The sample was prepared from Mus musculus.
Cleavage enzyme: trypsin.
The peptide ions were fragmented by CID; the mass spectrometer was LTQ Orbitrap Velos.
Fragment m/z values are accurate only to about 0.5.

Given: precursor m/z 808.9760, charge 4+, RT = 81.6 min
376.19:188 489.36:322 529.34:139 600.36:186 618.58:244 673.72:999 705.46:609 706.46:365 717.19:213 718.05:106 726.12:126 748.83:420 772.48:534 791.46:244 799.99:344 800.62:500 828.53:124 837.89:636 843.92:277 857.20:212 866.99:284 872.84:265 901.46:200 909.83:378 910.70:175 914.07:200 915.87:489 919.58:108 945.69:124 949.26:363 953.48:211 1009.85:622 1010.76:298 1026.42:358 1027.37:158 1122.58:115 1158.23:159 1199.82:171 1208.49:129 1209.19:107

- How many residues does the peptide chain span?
  Number of residues: 19.

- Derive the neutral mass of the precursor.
  3231.875 Da, from (m/z − 1.00728) × 4.

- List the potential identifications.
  {"[+229.1629]-EK[+229.1629]LC[+125.0477]FLDK[+229.1629]VEPQATISEIK[+229.1629]": 0.99}

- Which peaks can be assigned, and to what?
  b10³⁺ at 673.72 | b10²⁺ at 1009.85 | y4 at 705.46 | b13³⁺ at 772.48 | b17³⁺ at 915.87 | b12³⁺ at 748.83 | y4 M+1 at 706.46 | y2 at 489.36 | b16³⁺ at 872.84 | y3 at 618.58 | b7²⁺ at 717.19 | y12²⁺ or y6-H2O at 901.46 | y1 at 376.19 | b4²⁺ at 529.34 | b14²⁺ at 1208.49 | y15³⁺ at 726.12 | b12²⁺ at 1122.58 | y6 at 919.58

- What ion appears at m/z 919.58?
  That peak, m/z 919.58, is y6: the last 6 residues (TISEIK), charge 1+.

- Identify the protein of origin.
  Very-long-chain enoyl-CoA reductase (Tecr, Q9CY27), residues 15 to 33.

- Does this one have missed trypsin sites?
  2 altogether: after K2 and K8.

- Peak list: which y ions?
  y1, y2, y3, y4, y6 and y15.